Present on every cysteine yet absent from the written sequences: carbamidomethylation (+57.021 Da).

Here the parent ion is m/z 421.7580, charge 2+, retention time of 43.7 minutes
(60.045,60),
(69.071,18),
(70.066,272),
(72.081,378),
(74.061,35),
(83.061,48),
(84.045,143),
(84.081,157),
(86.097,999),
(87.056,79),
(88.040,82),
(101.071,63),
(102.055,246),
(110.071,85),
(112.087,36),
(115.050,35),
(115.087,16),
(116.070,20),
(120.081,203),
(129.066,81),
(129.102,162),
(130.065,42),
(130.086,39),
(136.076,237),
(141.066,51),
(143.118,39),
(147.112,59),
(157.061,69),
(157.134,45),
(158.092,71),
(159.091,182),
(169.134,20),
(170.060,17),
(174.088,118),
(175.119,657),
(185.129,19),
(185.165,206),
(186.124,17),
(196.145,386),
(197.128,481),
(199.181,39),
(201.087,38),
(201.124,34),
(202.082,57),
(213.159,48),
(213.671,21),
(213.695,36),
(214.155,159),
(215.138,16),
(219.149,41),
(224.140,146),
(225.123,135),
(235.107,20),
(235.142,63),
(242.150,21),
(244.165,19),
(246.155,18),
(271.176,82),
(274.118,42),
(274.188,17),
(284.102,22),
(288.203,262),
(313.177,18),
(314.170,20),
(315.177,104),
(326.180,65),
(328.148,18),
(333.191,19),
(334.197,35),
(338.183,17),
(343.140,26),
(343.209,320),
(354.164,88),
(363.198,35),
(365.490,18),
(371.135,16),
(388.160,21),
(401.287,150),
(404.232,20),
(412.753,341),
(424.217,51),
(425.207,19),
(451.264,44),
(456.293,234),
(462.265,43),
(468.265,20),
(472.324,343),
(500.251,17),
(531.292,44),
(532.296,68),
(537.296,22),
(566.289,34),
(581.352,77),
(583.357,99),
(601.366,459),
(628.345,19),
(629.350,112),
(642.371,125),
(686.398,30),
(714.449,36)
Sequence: QLAEILR (confidence 75%)
Neutral mass: 841.501 Da
Fragment matches: y1 at 175.119; y2 at 288.203; y3 at 401.287; y5 at 601.366; y6 at 714.449; b2 at 242.150; y1-NH3 at 158.092; y2-NH3 at 271.176; y5-H2O at 583.357; b2-H2O at 224.140; b2-NH3 at 225.123; b4-H2O at 424.217; b4-NH3 at 425.207; a1 at 101.071; a2 at 214.155; prec-H2O^2+ at 412.753; internal LAE at 314.170; immonium E-H2O at 84.045; immonium L/I at 86.097; immonium E at 102.055; immonium R-NH3 at 112.087
Further peaks fit a co-eluting peptide: NSWLPAR, 2+, precursor 422.23. Ions: b2 at 202.082; y2 at 246.155; y3 at 343.209; b3 at 388.160; y4 at 456.293; y5 at 642.371

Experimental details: Source species: Dreissena polymorpha. Digested with trypsin. The experiment used Q Exactive as its mass spectrometer.